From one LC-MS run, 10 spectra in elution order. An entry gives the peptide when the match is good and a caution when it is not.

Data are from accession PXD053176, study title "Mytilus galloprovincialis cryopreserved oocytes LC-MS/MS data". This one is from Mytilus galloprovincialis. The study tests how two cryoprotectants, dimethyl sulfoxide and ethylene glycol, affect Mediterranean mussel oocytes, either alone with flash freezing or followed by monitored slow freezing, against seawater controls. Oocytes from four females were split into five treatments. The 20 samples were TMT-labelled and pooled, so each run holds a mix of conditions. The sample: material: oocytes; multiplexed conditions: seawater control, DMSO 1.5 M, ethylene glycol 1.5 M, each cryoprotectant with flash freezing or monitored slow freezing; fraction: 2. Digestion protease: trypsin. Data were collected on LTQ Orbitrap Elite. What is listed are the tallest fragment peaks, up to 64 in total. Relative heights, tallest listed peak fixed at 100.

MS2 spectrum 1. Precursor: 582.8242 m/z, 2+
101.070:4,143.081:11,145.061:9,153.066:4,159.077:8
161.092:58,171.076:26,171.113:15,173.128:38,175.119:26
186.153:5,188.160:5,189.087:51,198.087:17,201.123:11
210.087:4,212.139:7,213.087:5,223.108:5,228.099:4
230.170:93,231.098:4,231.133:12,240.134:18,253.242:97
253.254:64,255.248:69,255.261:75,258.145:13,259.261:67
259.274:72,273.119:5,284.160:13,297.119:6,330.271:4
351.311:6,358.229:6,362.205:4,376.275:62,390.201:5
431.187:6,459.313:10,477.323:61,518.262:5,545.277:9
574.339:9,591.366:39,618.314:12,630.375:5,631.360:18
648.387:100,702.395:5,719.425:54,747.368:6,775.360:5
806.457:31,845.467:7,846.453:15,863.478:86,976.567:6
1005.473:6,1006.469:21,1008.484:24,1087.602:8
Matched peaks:
mz,ion
145.06,int(GS)
159.08,int(SA)
161.09,a2
171.08,b2-H2O
171.11,int(IG)
173.13,int(SI-CO)
189.09,b2
201.12,int(SI)
230.17,cleaved tag
240.13,int(SIG-H2O)
258.15,int(SIG)
273.12,int(GNT)
284.16,b3-H2O
376.28,y1
459.31,y2-H2O
477.32,y2
574.34,y3-NH3
591.37,y3
630.38,y4-H2O
631.36,y4-NH3
648.39,y4
702.40,y5-NH3
719.43,y5
806.46,y6
845.47,y7-H2O
846.45,y7-NH3
863.48,y7
976.57,y8
Possible identities:
1. TSIGSAGNTK(+229.16), 0.99
Elemental formula: C45[13C]4H86N13[15N]O18
Precursor neutral mass: 1163.634 Da

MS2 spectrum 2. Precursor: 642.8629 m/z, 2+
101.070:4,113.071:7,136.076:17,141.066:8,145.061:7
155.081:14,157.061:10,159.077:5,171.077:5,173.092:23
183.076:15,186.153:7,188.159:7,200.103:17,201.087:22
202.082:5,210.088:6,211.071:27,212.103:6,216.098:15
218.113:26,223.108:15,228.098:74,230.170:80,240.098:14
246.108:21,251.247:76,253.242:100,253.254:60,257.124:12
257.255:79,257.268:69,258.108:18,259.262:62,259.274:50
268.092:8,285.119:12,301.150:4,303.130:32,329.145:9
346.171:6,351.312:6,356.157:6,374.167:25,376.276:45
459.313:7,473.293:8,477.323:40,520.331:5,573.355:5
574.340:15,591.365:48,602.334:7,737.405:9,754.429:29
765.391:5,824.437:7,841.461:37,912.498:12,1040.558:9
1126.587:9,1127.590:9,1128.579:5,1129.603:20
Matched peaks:
mz,ion
136.08,immonium Y
230.17,cleaved tag
376.28,y1
473.29,b2
520.33,y3
574.34,a3
602.33,b3
737.41,a4
765.39,b4
Possible identities:
1. K(+229.16)DEYSGK(+229.16), 0.30
Precursor neutral mass: 1283.711 Da

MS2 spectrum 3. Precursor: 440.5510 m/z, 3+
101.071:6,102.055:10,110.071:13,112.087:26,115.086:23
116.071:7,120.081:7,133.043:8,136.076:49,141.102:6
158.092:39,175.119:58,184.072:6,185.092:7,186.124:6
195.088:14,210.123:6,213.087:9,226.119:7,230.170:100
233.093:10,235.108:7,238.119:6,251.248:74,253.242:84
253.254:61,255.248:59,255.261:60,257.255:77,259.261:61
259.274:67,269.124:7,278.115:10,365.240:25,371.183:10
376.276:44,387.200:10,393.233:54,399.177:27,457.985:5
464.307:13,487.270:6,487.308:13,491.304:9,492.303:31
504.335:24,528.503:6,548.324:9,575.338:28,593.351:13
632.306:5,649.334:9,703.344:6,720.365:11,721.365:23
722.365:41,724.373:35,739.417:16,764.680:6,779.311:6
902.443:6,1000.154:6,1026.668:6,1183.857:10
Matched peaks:
mz,ion
110.07,immonium H
120.08,immonium F
133.04,immonium C(cam)
195.09,b2
230.17,cleaved tag
371.18,a4
376.28,y1
399.18,b4
491.30,y2
548.32,y3
Possible identities:
1. HGGFVNC(+57.02)GDK(+229.16), 0.75
Precursor neutral mass: 1318.631 Da

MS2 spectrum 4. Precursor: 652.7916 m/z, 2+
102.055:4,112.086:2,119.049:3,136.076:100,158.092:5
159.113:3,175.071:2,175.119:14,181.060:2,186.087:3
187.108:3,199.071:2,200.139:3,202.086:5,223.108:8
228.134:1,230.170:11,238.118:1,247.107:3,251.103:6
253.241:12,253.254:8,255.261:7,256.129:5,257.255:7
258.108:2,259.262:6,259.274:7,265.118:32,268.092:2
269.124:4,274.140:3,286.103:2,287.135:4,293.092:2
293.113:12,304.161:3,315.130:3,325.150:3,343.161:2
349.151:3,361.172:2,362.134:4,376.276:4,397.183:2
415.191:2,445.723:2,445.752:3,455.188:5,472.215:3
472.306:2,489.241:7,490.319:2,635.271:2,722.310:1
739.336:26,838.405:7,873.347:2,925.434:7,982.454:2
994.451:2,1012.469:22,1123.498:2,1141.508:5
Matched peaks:
mz,ion
102.06,immonium E
112.09,immonium R-NH3
136.08,immonium Y
158.09,y1-NH3
159.11,int(SV-CO)
175.07,int(SS)
175.12,y1
186.09,int(GQ)
187.11,int(SV)
223.11,int(SY-CO)
251.10,int(SY)
256.13,int(SSV-H2O)
258.11,int(QE)
265.12,a2
274.14,int(SSV)
287.14,y2-NH3
293.11,b2
304.16,y2
315.13,int(GQE)
349.15,int(YGQ)
361.17,int(SSVS)
362.13,b3-H2O
415.19,y3-NH3
472.22,y4-NH3
489.24,y4
635.27,b6-H2O
722.31,y6-NH3
739.34,y6
838.41,y7
925.43,y8
994.45,y9-H2O
1012.47,y9
1123.50,y10-H2O
1141.51,y10
Possible identities:
1. YESSVSYGQER, 0.99
Elemental formula: C55H81N15O22
Precursor neutral mass: 1303.569 Da

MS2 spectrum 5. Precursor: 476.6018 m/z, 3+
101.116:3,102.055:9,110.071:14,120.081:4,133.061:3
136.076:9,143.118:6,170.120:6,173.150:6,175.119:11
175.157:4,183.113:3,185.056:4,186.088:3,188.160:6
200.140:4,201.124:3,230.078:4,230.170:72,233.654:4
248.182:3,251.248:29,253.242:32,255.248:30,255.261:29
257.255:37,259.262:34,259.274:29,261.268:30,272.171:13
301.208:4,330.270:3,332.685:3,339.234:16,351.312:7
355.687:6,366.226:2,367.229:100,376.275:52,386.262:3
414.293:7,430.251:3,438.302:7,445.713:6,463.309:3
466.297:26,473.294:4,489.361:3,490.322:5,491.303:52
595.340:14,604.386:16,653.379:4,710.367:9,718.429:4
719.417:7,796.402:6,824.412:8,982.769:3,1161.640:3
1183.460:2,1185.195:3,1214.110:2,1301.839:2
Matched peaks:
mz,ion
102.06,immonium E
110.07,immonium H
230.17,cleaved tag
233.65,b2(2+)
339.23,a1
355.69,b4(2+)
367.23,b1
376.28,y1
438.30,a2
466.30,b2
473.29,y2-H2O
491.30,y2
595.34,b3
604.39,y3
710.37,b4
718.43,y4
824.41,b5
Possible identities:
1. (+229.16)-HVEN(+0.98)NLDK(+229.16), 0.99
Elemental formula: C56[13C]8H104N14[15N]2O20
Precursor neutral mass: 1426.784 Da

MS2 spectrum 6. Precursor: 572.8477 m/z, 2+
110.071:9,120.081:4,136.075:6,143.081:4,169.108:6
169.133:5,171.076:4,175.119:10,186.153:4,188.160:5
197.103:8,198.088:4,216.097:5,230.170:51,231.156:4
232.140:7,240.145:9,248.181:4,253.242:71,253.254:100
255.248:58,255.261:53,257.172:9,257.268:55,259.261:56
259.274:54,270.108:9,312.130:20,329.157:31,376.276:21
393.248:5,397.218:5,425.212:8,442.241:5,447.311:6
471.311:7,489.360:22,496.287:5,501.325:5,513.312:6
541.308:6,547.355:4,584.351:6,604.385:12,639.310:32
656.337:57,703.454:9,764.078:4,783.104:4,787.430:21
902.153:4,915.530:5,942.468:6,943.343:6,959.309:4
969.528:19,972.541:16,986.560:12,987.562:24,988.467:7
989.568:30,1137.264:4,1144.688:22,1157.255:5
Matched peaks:
mz,ion
197.10,b2-NH3
230.17,cleaved tag
312.13,b3-NH3
329.16,b3
376.28,y1
425.21,b4-NH3
442.24,b4
489.36,y2
513.31,a5
541.31,b5
604.39,y3
639.31,b6-NH3
656.34,b6
703.45,y4
1144.69,parent
Possible identities:
1. RGDIVDIK(+229.16), 0.99
Elemental formula: C47[13C]4H90N13[15N]O15
Precursor neutral mass: 1143.681 Da

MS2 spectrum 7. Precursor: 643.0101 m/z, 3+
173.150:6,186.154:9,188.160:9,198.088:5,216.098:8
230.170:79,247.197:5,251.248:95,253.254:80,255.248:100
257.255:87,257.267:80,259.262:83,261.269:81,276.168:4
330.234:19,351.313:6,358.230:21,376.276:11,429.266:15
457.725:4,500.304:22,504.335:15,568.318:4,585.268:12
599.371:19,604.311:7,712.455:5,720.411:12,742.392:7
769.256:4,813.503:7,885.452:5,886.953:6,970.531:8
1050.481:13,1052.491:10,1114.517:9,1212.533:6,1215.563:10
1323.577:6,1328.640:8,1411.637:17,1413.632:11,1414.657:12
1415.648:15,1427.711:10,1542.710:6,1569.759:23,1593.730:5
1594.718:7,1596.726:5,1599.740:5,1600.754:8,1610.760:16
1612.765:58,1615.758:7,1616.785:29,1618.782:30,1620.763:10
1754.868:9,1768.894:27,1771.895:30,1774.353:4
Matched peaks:
mz,ion
230.17,cleaved tag
330.23,a1
358.23,b1
376.28,y1
429.27,b2
457.73,y7(2+)
500.30,b3
504.34,y3
599.37,b4
712.46,b5
720.41,y5
813.50,b6
1114.52,y9
1215.56,y10
1328.64,y11
1427.71,y12
Possible identities:
1. (+229.16)-QAAVITAEGDSEGAK(+229.16), carrying a sodium ion in place of a proton (+21.982 Da) at an undetermined site, 0.40
Precursor neutral mass: 1926.008 Da

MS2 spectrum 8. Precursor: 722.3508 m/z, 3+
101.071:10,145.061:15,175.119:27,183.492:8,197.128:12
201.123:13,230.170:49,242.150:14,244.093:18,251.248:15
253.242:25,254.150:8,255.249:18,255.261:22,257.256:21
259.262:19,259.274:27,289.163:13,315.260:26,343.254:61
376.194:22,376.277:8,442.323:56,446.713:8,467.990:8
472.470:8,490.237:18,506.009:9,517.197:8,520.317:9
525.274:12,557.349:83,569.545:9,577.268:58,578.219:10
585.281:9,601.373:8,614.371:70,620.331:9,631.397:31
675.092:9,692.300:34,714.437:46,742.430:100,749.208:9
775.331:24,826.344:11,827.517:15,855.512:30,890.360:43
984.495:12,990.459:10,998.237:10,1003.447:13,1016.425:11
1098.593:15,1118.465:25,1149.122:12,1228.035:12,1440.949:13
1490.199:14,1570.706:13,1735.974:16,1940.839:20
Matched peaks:
mz,ion
101.07,immonium Q
175.12,y1
230.17,cleaved tag
242.15,int(QL)
244.09,int(QD)
289.16,y2
315.26,a1
343.25,b1
376.19,y3
442.32,b2
490.24,y4
557.35,b3
577.27,y5
614.37,b4
692.30,y6
714.44,a5
742.43,b5
775.33,y7-CH4SO
827.52,a6
855.51,b6
890.36,y8-CH4SO
1003.45,y9-CH4SO
1098.59,b8
1118.47,y10-CH4SO
Possible identities:
1. (+229.16)-IVN(+0.98)GQLQDIDM(+15.99)N(+0.98)SNSNR, 0.99
Elemental formula: C84[13C]4H146N25[15N]O35S
Precursor neutral mass: 2164.031 Da

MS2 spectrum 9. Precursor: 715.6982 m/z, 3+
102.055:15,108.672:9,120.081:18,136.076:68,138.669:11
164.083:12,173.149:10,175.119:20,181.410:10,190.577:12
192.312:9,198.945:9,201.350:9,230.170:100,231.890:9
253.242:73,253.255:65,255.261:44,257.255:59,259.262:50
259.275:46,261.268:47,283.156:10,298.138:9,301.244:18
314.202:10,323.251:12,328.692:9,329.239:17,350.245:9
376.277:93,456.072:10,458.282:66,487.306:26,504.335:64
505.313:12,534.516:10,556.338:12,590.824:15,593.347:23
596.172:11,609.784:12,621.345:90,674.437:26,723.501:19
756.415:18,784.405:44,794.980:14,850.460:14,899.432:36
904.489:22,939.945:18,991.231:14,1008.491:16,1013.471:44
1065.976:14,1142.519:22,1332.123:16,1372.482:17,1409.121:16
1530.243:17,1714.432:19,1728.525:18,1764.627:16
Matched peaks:
mz,ion
102.06,immonium E
136.08,immonium Y
230.17,cleaved tag
301.24,a1
329.24,b1
376.28,y1
458.28,b2
487.31,y2-NH3
504.34,y2
593.35,a3
621.35,b3
674.44,y4
756.42,a4
784.41,b4
899.43,b5
904.49,y6
1013.47,b6
1142.52,b7
Possible identities:
1. (+229.16)-VEYYN(+0.98)NEVDDGLQK(+229.16), 0.98
Elemental formula: C89[13C]8H147N19[15N]2O33
Precursor neutral mass: 2144.073 Da

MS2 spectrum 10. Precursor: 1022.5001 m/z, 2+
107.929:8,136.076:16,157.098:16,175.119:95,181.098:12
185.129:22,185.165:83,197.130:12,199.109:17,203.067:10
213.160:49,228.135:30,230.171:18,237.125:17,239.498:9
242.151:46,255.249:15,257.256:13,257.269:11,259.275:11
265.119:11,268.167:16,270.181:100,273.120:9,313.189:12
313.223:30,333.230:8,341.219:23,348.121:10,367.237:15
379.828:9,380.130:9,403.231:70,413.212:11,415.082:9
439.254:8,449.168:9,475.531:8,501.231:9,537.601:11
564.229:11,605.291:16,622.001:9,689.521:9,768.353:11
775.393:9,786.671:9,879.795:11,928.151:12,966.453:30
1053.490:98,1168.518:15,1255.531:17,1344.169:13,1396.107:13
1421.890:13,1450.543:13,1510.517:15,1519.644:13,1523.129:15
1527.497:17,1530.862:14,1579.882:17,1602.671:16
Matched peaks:
mz,ion
136.08,immonium Y
157.10,int(VG)
175.12,y1
181.10,int(PT-H2O)
185.13,int(AL)
185.17,a2
199.11,int(PT)
203.07,int(SD)
213.16,b2
228.14,int(VGA)
237.13,int(TY-CO)
242.15,int(GAL)
265.12,int(TY)
270.18,b3
273.12,y2-NH3
313.19,int(GALA)
313.22,a4
341.22,b4
403.23,y3
501.23,y4-NH3
564.23,int(PTYSD)
605.29,y5
768.35,y6
966.45,y8
1053.49,y9
1168.52,y10
1519.64,y13
Possible identities:
1. LVGALATYSDSPTYSDLDR, 0.99
Elemental formula: C89H138N22O33
Precursor neutral mass: 2042.986 Da